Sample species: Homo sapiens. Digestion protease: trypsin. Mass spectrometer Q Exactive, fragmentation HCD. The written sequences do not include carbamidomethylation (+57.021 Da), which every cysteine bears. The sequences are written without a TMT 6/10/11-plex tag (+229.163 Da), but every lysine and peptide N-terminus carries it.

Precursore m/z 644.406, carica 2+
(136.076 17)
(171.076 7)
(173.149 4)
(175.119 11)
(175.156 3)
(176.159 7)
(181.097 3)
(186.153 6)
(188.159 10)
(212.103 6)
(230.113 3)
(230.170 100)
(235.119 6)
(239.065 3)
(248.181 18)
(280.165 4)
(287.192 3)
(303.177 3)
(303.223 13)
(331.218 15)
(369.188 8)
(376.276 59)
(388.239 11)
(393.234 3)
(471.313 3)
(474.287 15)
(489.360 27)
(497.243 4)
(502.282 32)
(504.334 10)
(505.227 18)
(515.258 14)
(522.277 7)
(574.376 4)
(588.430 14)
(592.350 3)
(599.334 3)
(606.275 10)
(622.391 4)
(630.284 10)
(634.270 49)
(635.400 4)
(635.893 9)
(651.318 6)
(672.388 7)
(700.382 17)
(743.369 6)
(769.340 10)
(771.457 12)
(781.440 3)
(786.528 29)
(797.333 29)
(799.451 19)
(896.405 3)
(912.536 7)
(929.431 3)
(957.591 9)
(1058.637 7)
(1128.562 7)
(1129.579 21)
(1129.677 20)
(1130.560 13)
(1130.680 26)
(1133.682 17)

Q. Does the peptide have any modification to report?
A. Negative.

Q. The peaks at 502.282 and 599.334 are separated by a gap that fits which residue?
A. Spacing 97.052 -> proline (P), residue mass 97.053.

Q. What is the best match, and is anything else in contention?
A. TGNPTVIK [99%]

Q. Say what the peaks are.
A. cleaved tag at 230.170 | a1 at 303.223 | b1 at 331.218 | y1 at 376.276 | b2 at 388.239 | a3 at 474.287 | y2 at 489.360 | b3 at 502.282 | y3 at 588.430 | b4 at 599.334 | precursor-H2O 2+ at 635.400 | precursor-NH3 2+ at 635.893 | a5 at 672.388 | b5 at 700.382 | a6 at 771.457 | b6-H2O at 781.440 | y5 at 786.528 | b6 at 799.451 | b7 at 912.536 | y7 at 957.591

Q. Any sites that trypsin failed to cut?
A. Missed sites: 0.

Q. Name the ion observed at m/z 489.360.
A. Assignment for m/z 489.360: y2, i.e. the last 2 residues (IK), charge 1+.

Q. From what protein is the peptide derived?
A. Ras GTPase-activating-like protein IQGAP1 (IQGAP1, P46940), residues 1046 to 1053 (not unique: other genes encoding it, 1).